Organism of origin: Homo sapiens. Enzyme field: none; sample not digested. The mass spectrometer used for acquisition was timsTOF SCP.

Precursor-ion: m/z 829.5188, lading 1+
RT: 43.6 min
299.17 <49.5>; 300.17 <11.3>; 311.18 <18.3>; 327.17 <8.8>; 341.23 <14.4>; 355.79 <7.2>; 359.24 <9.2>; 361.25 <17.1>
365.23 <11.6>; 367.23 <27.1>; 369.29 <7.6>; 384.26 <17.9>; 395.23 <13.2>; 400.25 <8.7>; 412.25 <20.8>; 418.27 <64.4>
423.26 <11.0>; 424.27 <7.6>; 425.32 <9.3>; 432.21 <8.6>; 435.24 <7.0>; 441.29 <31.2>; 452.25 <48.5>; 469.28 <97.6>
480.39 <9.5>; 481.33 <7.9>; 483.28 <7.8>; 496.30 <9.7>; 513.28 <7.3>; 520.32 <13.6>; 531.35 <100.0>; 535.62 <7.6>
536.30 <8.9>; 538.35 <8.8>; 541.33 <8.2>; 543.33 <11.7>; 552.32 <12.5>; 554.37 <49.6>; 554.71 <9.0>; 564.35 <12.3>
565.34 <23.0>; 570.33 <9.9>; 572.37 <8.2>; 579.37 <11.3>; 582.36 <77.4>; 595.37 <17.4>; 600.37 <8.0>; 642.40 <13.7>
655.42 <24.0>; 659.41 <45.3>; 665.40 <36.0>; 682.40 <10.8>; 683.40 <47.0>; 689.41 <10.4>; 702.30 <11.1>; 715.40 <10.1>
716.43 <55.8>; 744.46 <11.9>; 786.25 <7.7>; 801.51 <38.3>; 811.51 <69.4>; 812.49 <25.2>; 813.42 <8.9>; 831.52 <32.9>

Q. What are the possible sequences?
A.
1. LGQLGITK: confident, 99%

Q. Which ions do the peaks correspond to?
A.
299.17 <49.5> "b3"; 300.17 <11.3> "none"; 311.18 <18.3> "none"; 327.17 <8.8> "none"; 341.23 <14.4> "none"; 355.79 <7.2> "none"; 359.24 <9.2> "none"; 361.25 <17.1> "y3"
365.23 <11.6> "none"; 367.23 <27.1> "none"; 369.29 <7.6> "none"; 384.26 <17.9> "a4"; 395.23 <13.2> "b4-NH3"; 400.25 <8.7> "y4-H2O"; 412.25 <20.8> "b4"; 418.27 <64.4> "y4"
423.26 <11.0> "none"; 424.27 <7.6> "none"; 425.32 <9.3> "none"; 432.21 <8.6> "none"; 435.24 <7.0> "none"; 441.29 <31.2> "a5"; 452.25 <48.5> "b5-NH3"; 469.28 <97.6> "b5"
480.39 <9.5> "none"; 481.33 <7.9> "none"; 483.28 <7.8> "none"; 496.30 <9.7> "none"; 513.28 <7.3> "none"; 520.32 <13.6> "none"; 531.35 <100.0> "y5"; 535.62 <7.6> "none"
536.30 <8.9> "none"; 538.35 <8.8> "none"; 541.33 <8.2> "none"; 543.33 <11.7> "none"; 552.32 <12.5> "none"; 554.37 <49.6> "a6"; 554.71 <9.0> "none"; 564.35 <12.3> "b6-H2O"
565.34 <23.0> "b6-NH3"; 570.33 <9.9> "none"; 572.37 <8.2> "none"; 579.37 <11.3> "none"; 582.36 <77.4> "b6"; 595.37 <17.4> "none"; 600.37 <8.0> "none"; 642.40 <13.7> "none"
655.42 <24.0> "a7"; 659.41 <45.3> "y6"; 665.40 <36.0> "b7-H2O"; 682.40 <10.8> "none"; 683.40 <47.0> "b7"; 689.41 <10.4> "none"; 702.30 <11.1> "none"; 715.40 <10.1> "none"
716.43 <55.8> "y7"; 744.46 <11.9> "none"; 786.25 <7.7> "none"; 801.51 <38.3> "none"; 811.51 <69.4> "precursor-H2O"; 812.49 <25.2> "precursor-NH3"; 813.42 <8.9> "none"; 831.52 <32.9> "none"

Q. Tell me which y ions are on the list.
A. y3, y4, y5, y6 and y7.

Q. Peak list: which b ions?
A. b3, b4, b5, b6 and b7.

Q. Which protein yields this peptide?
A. Alpha-1-antitrypsin (SERPINA1, P01009), residues 327 to 334.

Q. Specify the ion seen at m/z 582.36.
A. Peak at m/z 582.36, assigned b6: the first 6 residues (LGQLGI), charge 1+.